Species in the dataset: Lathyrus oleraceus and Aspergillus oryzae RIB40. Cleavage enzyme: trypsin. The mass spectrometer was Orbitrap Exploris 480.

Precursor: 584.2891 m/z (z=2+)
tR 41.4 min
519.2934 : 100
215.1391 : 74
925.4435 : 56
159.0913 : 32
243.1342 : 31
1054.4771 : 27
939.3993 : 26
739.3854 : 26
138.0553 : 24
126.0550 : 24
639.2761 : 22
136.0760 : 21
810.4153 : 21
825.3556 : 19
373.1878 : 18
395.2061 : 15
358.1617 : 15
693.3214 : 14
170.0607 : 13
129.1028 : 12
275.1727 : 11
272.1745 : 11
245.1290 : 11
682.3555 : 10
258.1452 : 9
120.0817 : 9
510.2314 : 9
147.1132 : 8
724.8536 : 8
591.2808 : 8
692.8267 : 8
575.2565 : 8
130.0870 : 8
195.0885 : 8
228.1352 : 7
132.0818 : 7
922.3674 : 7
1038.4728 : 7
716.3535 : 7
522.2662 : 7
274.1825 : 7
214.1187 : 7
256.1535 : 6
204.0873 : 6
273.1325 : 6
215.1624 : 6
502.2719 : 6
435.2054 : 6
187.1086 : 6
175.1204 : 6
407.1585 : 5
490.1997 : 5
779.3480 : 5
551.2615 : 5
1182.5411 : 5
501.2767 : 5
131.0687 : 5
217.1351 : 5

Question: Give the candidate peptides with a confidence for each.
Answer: IEDAGYPFQK
Conf.: secure, 99%

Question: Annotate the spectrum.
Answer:
120.0817  immonium F
129.1028  y1-H2O+
130.0870  y1-NH3+
136.0760  immonium Y
147.1132  y1+
215.1391  a2+
217.1351  internal-PF-CO
243.1342  b2+
245.1290  internal-PF
258.1452  y2-NH3+
275.1727  y2+
358.1617  b3+
373.1878  internal-PFQ
407.1585  internal-DAGY
502.2719  y4-NH3+
519.2934  y4+
682.3555  y5+
739.3854  y6+
810.4153  y7+
925.4435  y8+
1054.4771  y9+
Probable second peptide in the scan: GAVNWEDGYR [z=2] - y1+ 175.1204, b3+ 228.1352, y3+ 395.2061, y4+ 510.2314, y5+ 639.2761, y6+ 825.3556, y7+ 939.3993, y8+ 1038.4728